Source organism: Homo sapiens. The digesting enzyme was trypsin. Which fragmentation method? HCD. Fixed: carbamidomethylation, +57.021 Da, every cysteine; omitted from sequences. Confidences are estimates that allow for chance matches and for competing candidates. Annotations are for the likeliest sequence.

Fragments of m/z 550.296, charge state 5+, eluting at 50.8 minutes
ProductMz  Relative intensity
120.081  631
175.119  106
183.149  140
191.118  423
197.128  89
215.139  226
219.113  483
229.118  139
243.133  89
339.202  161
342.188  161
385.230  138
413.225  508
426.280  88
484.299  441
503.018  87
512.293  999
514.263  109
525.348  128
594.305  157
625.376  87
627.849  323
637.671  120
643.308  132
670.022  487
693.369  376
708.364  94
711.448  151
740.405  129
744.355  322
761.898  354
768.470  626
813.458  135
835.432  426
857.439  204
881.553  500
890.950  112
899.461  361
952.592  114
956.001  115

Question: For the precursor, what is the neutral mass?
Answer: Multiplying (m/z − 1.00728) by 5 gives a neutral mass of 2746.444 Da.

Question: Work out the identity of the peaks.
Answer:
- y1 +R, 175.119
- y8, 813.458
- y12++, 627.849
- y13++ +M, 693.369
- y14++ +H, 761.898
- y15++ +F, 835.432
- y16++ +Q, 899.461
- y17++ +L, 956.001
- y17+++, 637.671
- y18+++ +P, 670.022
- y19+++ +D, 708.364
- b3 +RNA, 342.188
- b4 +A, 413.225
- b5 +V, 512.293
- b6 +I, 625.376
- b7 +D, 740.405
- y16-NH3++, 890.950
- a4, 385.230
- a5, 484.299
- int(ID), 229.118
- int(PLQ), 339.202
- imm(F), 120.081

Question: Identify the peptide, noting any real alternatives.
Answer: RNAAVIDPLQFHMGVERPGVTNVAR
Posterior probability: 0.99

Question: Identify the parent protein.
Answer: Ribosomal protein S6 kinase alpha-5 (RPS6KA5, O75582), residues 386 to 410.